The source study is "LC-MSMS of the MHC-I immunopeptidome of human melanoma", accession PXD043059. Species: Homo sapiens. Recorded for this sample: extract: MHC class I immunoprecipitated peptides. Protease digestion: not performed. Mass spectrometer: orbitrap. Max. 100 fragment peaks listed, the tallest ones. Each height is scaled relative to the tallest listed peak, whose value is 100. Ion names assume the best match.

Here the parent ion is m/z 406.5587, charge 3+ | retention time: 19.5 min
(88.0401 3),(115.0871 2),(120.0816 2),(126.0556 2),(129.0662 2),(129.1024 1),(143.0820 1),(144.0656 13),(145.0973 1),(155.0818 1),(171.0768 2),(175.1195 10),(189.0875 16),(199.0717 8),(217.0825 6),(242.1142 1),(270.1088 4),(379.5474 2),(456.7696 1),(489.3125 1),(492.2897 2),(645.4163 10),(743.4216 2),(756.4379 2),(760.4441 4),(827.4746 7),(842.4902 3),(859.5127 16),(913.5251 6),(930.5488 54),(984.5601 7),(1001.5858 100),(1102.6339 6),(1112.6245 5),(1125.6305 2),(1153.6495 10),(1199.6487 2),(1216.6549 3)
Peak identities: 88.0401: a1 | 115.0871: internal-AA-CO | 143.0820: internal-AA | 175.1195: y1 | 189.0875: a2 | 199.0717: b2-H2O | 217.0825: b2 | 270.1088: b3-H2O | 456.7696: y8-H2O++ | 489.3125: y4 | 492.2897: y9-H2O++ | 645.4163: y5 | 743.4216: y6-NH3 | 760.4441: y6 | 842.4902: y7-NH3 | 859.5127: y7 | 913.5251: y8-NH3 | 930.5488: y8 | 984.5601: y9-NH3 | 1001.5858: y9 | 1102.6339: y10
Suggested sequence: DTAAVDRSVKR (99%)
Mods: none; Calculated mass: 1216.6524 Da; Mass error: +1.5 ppm; Intensity explained: 81%; Bonds covered: 8 of 10; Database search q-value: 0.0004; Protein's organism: Homo sapiens